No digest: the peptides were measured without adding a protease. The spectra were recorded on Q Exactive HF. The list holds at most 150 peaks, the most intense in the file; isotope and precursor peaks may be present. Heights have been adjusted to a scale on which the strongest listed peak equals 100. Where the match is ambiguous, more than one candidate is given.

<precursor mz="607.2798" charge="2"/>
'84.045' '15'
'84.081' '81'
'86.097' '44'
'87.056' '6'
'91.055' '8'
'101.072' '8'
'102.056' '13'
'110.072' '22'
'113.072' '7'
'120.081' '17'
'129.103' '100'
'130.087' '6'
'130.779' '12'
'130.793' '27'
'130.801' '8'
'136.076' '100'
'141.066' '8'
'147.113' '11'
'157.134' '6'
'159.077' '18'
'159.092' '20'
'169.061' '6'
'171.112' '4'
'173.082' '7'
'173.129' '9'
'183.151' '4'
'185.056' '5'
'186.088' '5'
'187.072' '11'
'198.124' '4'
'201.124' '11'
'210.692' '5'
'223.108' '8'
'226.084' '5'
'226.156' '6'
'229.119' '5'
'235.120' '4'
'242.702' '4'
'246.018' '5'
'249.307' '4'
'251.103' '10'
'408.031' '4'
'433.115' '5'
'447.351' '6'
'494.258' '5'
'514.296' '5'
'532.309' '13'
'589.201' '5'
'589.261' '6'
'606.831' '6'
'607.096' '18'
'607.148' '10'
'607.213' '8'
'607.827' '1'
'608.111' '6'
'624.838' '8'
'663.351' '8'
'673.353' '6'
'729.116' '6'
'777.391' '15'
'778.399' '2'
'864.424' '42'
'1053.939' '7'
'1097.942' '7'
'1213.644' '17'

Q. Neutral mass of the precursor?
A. Neutral mass = 2 × (m/z − 1.00728) = 1212.545 Da.

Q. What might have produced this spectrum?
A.
- DAYSNMGNTLK	99%

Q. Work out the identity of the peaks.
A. y1 = 147.11, y5 = 532.31, y6 = 663.35, y7 = 777.39, y8 = 864.42, b2 = 187.07, y1-H2O = 129.10, y1-NH3 = 130.09, y5-H2O = 514.30, b2-H2O = 169.06, a2 = 159.08, imm K-NH3 = 84.08, imm L/I = 86.10, imm N = 87.06, imm Y = 136.08, y7 13C = 778.40